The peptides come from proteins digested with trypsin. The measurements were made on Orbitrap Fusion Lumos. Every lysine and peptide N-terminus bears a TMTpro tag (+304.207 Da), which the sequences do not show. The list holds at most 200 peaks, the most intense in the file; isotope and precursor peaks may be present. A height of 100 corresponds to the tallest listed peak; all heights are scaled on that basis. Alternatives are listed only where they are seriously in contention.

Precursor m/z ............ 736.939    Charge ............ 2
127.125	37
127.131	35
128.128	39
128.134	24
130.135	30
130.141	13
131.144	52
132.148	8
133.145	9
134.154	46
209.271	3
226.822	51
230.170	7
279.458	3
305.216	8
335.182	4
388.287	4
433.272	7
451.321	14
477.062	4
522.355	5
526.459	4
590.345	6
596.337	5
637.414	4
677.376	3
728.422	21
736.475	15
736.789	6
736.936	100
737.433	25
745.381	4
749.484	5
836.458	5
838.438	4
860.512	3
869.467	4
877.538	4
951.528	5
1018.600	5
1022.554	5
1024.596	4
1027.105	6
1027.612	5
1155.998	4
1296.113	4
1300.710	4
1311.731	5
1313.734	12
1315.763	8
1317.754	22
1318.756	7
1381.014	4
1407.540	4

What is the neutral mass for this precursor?
1471.863 Da, i.e. (m/z − 1.00728) × 2.

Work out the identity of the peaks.
y1+ = 451.321, y2+ = 522.355, y4+ = 749.484, y5+ = 877.538, b1+ = 433.272, b2+ = 596.337, b4+ = 838.438, b5+ = 951.528, b6+ = 1022.554, y5-NH3+ = 860.512, p-NH3++ = 728.422, p++ = 736.936, cleaved tag = 305.216, tag reporter = 127.125, tag reporter = 127.131, tag reporter = 128.128, tag reporter = 128.134, tag reporter = 130.135, tag reporter = 130.141, tag reporter = 131.144, tag reporter = 132.148, tag reporter = 133.145, tag reporter = 134.154, p++ isotope = 737.433

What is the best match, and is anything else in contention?
1. QYQNLAK - 99%